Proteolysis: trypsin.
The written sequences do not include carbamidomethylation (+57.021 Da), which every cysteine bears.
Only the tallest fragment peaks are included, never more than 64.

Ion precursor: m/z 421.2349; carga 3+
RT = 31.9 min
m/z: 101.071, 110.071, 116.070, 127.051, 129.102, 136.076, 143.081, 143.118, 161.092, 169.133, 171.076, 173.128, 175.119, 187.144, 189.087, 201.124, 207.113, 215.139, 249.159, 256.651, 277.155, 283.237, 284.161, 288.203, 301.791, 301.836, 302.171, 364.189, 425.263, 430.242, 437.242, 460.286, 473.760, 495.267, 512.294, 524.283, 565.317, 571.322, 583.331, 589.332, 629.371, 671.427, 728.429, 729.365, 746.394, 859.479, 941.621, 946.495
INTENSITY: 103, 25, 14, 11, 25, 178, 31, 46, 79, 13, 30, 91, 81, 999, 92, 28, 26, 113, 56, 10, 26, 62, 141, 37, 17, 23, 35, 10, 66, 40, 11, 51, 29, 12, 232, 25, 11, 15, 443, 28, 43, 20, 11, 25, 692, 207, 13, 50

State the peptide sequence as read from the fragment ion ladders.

For precursor m/z 421.2349 and charge 3+: neutral mass 1260.683 Da.

y series (read from the C-terminus; start 19.018, water plus a proton):
y1 175.119: +156.101 = R
y2 288.203: +113.084 = L/I
y3 425.263: +137.060 = H
y4 512.294: +87.031 = S
y5 583.331: +71.037 = A
y6 746.394: +163.063 = Y
y7 859.479: +113.085 = L/I
MH+ exceeds the last y ion by 402.21, corresponding to unidentified residues

Reading, N- to C-terminus: [402.21 Da]LYASHLR (unresolved stretches are given as masses). L is written for L/I.

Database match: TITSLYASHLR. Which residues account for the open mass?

The gap of 402.21 is TITS, calculated 402.211.
The whole peptide comes to 1260.683 Da, against 1260.683 measured.

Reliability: 0.99
Peaks accounted for: 110.071 Imm-H | 136.076 Imm-Y | 161.092 TS-28 internal | 171.076 TS-18 internal | 173.128 SL-28 internal | 175.119 y(1) | 187.144 a(2) | 189.087 TS internal | 201.124 SL internal | 215.139 b(2) | 249.159 LY-28 internal | 256.651 y(4)(2+) | 277.155 LY internal | 284.161 ITS-18 internal | 288.203 y(2) | 302.171 ITS internal | 364.189 SLY internal | 425.263 y(3) | 430.242 y(7)(2+) | 473.760 y(8)(2+) | 495.267 y(4)-17 | 512.294 y(4) | 524.283 y(9)(2+) | 565.317 y(5)-18 | 583.331 y(5) | 729.365 y(6)-17 | 746.394 y(6) | 859.479 y(7)